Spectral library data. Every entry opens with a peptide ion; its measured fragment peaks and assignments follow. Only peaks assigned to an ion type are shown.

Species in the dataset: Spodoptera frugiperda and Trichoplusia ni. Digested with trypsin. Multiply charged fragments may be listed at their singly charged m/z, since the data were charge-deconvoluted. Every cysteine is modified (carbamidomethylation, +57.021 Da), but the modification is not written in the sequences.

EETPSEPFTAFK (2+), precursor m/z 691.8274
mz = 120.081, int = 13, annotation = immonium F
mz = 129.102, int = 10, annotation = y1-H2O+
mz = 147.113, int = 13, annotation = y1+
mz = 231.098, int = 26, annotation = a2+
mz = 241.081, int = 8, annotation = b2-H2O+
mz = 259.093, int = 40, annotation = b2+
mz = 466.273, int = 10, annotation = y4+
mz = 512.262, int = 31, annotation = y9++
mz = 710.390, int = 83, annotation = y6+
mz = 839.439, int = 9, annotation = y7+
mz = 926.471, int = 32, annotation = y8+
mz = 1023.516, int = 100, annotation = y9+
Reliability: very high, 99%

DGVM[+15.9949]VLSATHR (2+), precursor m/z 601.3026
mz = 175.120, int = 18, annotation = y1+
mz = 219.116, int = 7, annotation = internal-VM[+15.9949]-CO
mz = 247.114, int = 7, annotation = internal-VM[+15.9949]
mz = 272.126, int = 22, annotation = b3+
mz = 419.160, int = 29, annotation = b4+
mz = 465.743, int = 8, annotation = y8++
mz = 484.263, int = 11, annotation = y4+
mz = 518.229, int = 6, annotation = b5+
mz = 571.296, int = 73, annotation = y5+
mz = 684.380, int = 100, annotation = y6+
mz = 783.451, int = 56, annotation = y7+
mz = 866.491, int = 28, annotation = y8-CH4SO+
mz = 930.484, int = 12, annotation = y8+
Reliability: very high, 99%

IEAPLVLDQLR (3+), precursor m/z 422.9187
mz = 169.097, int = 7, annotation = internal-AP
mz = 175.120, int = 14, annotation = y1+
mz = 183.149, int = 29, annotation = internal-PL-CO
mz = 211.144, int = 82, annotation = internal-PL
mz = 243.134, int = 11, annotation = b2+
mz = 244.095, int = 7, annotation = internal-DQ
mz = 282.181, int = 9, annotation = internal-APL
mz = 310.212, int = 39, annotation = internal-PLV
mz = 314.171, int = 13, annotation = b3+
mz = 411.221, int = 11, annotation = b4+
mz = 416.264, int = 52, annotation = y3+
mz = 524.305, int = 20, annotation = b5+
mz = 531.289, int = 94, annotation = y4+
mz = 644.372, int = 100, annotation = y5+
mz = 743.439, int = 9, annotation = y6+
Reliability: very high, 99%

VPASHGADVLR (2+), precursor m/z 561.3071
mz = 141.102, int = 1, annotation = internal-PA-CO
mz = 169.097, int = 3, annotation = internal-PA
mz = 169.134, int = 5, annotation = a2+
mz = 175.118, int = 3, annotation = y1+
mz = 197.129, int = 6, annotation = b2+
mz = 215.103, int = 1, annotation = internal-DV
mz = 225.098, int = 3, annotation = internal-SH
mz = 256.129, int = 2, annotation = internal-PAS
mz = 268.165, int = 2, annotation = b3+
mz = 387.271, int = 8, annotation = y3+
mz = 552.302, int = 5, annotation = p-H2O++
mz = 573.339, int = 2, annotation = y5+
mz = 630.360, int = 27, annotation = y6+
mz = 735.342, int = 2, annotation = b8+
mz = 767.418, int = 29, annotation = y7+
mz = 854.450, int = 37, annotation = y8+
mz = 925.486, int = 35, annotation = y9+
mz = 1004.526, int = 3, annotation = y10-H2O+
mz = 1022.539, int = 100, annotation = y10+
Reliability: very high, 99%